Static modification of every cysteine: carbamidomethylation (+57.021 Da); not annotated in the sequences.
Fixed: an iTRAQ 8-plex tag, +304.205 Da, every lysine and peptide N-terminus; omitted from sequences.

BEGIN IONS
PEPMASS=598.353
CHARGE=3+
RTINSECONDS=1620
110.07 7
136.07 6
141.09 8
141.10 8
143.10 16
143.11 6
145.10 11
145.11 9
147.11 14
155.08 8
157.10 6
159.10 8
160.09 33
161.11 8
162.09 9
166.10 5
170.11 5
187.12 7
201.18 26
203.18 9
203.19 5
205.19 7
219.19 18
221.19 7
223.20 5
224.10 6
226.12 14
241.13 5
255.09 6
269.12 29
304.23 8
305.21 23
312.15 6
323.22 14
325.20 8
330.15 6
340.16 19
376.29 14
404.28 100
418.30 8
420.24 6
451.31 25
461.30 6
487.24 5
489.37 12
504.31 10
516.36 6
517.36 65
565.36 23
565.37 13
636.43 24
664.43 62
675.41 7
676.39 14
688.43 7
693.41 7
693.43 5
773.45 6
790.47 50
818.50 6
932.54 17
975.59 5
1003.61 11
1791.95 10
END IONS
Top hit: VLFPGNAPQNK
Estimated confidence: 99%
Calculated monoisotopic mass: 1792.0457 Da
Bond coverage: 9 of 10
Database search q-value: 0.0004
Protein match: Microtubule-associated protein 1A (Map1a, Q9QYR6)
Fragment annotation: 155.08 PG internal, 269.12 PGN internal, 305.21 cleaved tag, 376.29 a1, 404.28 b1, 451.31 y1, 489.37 a2, 517.36 b2, 565.36 y2, 636.43 a3, 664.43 b3, 676.39 y3-NH3, 693.41 y3, 773.45 y4-NH3, 790.47 y4, 818.50 b5, 932.54 b6

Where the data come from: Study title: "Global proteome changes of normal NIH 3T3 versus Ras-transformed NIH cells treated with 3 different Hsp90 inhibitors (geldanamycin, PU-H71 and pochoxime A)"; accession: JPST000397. organism=Mus musculus. Enzymatic digestion was performed using trypsin. Data were collected on TripleTOF 5600.